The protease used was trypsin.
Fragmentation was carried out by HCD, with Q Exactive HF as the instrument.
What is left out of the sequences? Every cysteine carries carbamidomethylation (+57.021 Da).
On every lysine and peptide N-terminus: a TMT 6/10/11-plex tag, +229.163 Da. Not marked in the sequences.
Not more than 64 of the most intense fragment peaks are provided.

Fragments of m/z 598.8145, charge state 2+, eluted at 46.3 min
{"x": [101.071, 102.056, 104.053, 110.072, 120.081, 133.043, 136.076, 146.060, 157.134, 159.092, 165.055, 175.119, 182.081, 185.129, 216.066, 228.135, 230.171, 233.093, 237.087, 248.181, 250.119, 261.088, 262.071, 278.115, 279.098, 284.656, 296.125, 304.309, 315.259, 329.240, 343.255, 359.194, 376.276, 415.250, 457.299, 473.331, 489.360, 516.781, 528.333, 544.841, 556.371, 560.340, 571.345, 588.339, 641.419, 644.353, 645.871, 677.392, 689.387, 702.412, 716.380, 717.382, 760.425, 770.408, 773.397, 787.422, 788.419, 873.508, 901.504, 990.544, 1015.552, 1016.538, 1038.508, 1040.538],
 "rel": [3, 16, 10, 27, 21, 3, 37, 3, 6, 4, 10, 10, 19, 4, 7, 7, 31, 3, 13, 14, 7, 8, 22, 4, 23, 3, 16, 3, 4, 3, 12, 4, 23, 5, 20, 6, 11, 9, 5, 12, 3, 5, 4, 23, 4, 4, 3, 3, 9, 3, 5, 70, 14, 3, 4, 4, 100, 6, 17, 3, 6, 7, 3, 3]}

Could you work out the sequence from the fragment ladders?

With a charge of 2+, the precursor at m/z 598.8145 amounts to 1195.614 Da as a neutral molecule.

From a start of one proton (1.007), the b ions read from the N-terminal end:
b1 343.255: +342.248 = L/I with the terminal +229.16
b2 457.299: +114.044 = N
b3 588.339: +131.040 = M
b4 717.382: +129.043 = E
b5 788.419: +71.037 = A
b6 901.504: +113.085 = L/I
b7 1015.552: +114.048 = N
Delta (MH+ - H2O - last b): 163.06 = Y

Peptide: LNMEAINY | calculated mass: 1195.611 Da. Note that the steps do not separate L from I.

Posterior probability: 0.99
Annotated peaks: 182.081 = y1, 296.125 = y2, 343.255 = b1, 457.299 = b2, 588.339 = b3, 717.382 = b4, 788.419 = b5, 901.504 = b6, 1015.552 = b7, 278.115 = y2-H2O, 279.098 = y2-NH3, 770.408 = b5-H2O, 315.259 = a1, 560.340 = a3, 689.387 = a4, 760.425 = a5, 873.508 = a6, 157.134 = AI-CO internal, 185.129 = AI internal, 228.135 = IN internal, 261.088 = ME internal, 102.056 = immonium E, 104.053 = immonium M, 136.076 = immonium Y, 230.171 = cleaved tag